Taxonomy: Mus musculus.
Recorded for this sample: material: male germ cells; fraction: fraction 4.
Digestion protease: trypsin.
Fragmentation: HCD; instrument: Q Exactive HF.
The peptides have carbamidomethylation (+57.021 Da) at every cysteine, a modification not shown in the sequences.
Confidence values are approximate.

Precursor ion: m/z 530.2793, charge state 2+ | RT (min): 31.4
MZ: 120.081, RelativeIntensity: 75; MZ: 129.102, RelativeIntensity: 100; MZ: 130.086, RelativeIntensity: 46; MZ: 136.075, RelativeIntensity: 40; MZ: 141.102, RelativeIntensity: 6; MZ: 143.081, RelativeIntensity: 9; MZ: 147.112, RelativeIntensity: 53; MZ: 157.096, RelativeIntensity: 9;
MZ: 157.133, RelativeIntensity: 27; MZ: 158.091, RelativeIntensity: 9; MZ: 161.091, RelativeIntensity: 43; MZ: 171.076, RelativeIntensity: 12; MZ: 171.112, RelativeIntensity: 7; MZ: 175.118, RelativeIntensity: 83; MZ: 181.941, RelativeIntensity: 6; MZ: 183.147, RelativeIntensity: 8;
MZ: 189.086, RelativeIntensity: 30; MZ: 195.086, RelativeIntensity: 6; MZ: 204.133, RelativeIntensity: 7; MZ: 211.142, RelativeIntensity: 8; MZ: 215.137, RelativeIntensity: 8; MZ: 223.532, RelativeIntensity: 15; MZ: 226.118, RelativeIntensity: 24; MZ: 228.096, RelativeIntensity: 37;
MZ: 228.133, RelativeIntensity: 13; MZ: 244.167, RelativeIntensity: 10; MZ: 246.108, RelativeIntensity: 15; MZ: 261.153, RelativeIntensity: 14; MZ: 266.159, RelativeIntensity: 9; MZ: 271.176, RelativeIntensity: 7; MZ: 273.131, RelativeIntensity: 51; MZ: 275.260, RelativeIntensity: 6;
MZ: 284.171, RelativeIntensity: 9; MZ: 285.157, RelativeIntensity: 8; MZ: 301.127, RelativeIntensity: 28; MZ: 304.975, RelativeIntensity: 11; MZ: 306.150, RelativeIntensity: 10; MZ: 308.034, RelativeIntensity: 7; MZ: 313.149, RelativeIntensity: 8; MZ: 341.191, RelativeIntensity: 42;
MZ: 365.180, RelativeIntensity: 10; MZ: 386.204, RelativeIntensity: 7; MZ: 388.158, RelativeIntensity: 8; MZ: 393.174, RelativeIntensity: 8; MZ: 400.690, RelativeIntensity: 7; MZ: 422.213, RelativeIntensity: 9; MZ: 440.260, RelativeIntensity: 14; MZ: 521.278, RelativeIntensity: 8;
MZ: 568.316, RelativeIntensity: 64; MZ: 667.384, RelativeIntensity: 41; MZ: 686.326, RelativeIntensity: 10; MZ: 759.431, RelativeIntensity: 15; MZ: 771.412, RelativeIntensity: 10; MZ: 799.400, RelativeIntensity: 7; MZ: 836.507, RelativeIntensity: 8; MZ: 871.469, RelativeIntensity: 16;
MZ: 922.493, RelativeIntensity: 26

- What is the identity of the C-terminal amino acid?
  The residue is lysine (K).

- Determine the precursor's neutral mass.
  Using (m/z − 1.00728) × 2, the mass is 1058.544 Da.

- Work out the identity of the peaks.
  147.112 y1 +K, 284.171 y2 +H, 341.191 y3 +G, 440.260 y4 +V, 568.316 y6 +GA, 667.384 y7 +V, 871.469 y9 +GF, 189.086 b2 +TS, 246.108 b3 +G, 393.174 b4 +F, 129.102 y1-H2O, 130.086 y1-NH3, 266.159 y2-H2O, 171.076 b2-H2O, 228.096 b3-H2O, 161.091 a2, 365.180 a4, 521.278 precursor-H2O 2+, 157.096 int VG, 171.112 int AV, 195.086 int GH, 228.133 int VGA, 120.081 Imm-F

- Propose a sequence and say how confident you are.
  TSGFVGAVGHK
Probability: 0.99
Also possible: none

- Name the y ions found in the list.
  y1, y2, y3, y4, y6, y7 and y9.